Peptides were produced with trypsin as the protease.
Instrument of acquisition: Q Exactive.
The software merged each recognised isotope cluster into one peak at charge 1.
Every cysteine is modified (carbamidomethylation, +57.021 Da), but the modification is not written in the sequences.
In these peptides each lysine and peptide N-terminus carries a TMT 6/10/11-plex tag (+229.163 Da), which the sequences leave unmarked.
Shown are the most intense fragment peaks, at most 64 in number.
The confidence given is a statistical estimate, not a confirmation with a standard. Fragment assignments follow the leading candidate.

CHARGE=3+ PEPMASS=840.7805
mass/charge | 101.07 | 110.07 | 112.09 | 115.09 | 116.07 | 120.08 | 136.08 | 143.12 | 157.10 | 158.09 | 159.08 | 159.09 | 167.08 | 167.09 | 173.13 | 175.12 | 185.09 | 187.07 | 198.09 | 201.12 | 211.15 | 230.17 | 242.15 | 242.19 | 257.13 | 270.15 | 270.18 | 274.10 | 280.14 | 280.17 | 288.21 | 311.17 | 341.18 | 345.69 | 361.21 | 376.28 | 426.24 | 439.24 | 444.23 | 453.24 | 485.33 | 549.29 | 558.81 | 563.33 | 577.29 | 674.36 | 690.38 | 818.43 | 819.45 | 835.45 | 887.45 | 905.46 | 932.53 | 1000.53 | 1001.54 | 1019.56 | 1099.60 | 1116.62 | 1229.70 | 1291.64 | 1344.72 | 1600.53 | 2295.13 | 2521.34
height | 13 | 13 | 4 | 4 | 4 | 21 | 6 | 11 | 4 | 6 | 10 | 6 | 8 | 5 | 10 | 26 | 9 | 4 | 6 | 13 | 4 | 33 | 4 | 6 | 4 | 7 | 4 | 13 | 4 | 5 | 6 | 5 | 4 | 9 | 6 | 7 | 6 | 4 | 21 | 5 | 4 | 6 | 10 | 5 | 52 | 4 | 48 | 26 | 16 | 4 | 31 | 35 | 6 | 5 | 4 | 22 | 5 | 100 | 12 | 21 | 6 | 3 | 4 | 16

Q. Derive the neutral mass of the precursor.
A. 2519.320 Da, obtained as 3 × (m/z − 1.00728).

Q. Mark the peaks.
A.
- y9, 1116.62
- b3, 577.29
- b4, 690.38
- b6, 905.46
- whole tag, 230.17
- b6-H2O, 887.45
- b5, 818.43
- y1, 175.12
- y8, 1019.56
- b10, 1291.64
- imm. F, 120.08
- y6, 819.45
- imm. Q, 101.07
- internal SL, 201.12
- internal SAD, 274.10
- y10, 1229.70
- internal SL-CO, 173.13
- y9²⁺, 558.81
- internal SA, 159.08
- internal PS, 185.09
- internal PS-H2O, 167.08
- internal PSLQ, 426.24
- y11, 1344.72
- y7, 932.53
- y2, 288.21
- y1-NH3, 158.09
- b1, 361.21
- a3, 549.29
- b7-H2O, 1000.53
- y9-NH3, 1099.60
- y4, 563.33
- internal QQ, 257.13
- imm. R-NH3, 112.09
- internal LQ, 242.15
- internal PS-CO, 157.10
- internal AD, 187.07
- internal LP, 211.15
- y5-NH3, 674.36

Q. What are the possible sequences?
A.
1. MSELQSLSADLPSLQQQFLR	near certain, 99%

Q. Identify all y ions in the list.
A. y1, y2, y4, y6, y7, y8, y9, y10 and y11.